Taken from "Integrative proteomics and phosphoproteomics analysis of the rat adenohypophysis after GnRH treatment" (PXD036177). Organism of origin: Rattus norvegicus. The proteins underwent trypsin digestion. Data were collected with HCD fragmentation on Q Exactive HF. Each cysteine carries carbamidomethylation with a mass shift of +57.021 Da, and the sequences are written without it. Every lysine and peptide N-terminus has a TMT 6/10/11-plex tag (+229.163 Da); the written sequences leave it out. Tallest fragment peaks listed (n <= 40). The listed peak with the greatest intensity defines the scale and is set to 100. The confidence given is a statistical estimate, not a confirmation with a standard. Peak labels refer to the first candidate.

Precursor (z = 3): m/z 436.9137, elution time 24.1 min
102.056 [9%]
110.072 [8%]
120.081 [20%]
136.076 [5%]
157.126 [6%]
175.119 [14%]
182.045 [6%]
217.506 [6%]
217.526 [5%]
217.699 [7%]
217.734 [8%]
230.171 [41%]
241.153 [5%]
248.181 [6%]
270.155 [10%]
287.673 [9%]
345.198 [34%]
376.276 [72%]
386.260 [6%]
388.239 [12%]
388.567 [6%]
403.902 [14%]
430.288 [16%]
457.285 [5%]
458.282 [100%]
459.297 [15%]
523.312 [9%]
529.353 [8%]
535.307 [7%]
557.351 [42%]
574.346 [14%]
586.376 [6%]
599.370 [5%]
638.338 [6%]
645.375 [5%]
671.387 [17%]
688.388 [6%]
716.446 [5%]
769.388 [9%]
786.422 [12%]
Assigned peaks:
m/z 376.276: y1
m/z 523.312: y2
m/z 638.338: y3
m/z 345.198: b1
m/z 458.282: b2
m/z 557.351: b3
m/z 671.387: b4
m/z 786.422: b5
m/z 688.388: y4-CH4SO
m/z 769.388: b5-NH3
m/z 430.288: a2
m/z 529.353: a3
m/z 230.171: tag ion
Proposed peptides:
* DLVNDM(ox)K 99%
Chemical formula: C50[13C]8H99N11[15N]2O18S
Monoisotopic mass: 1307.7161 Da
Precursor error: +2.4 ppm
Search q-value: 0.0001
From protein: Annexin A5 (Anxa5, P14668)
Position in protein: 62-68
Observed mass: 1307.719 Da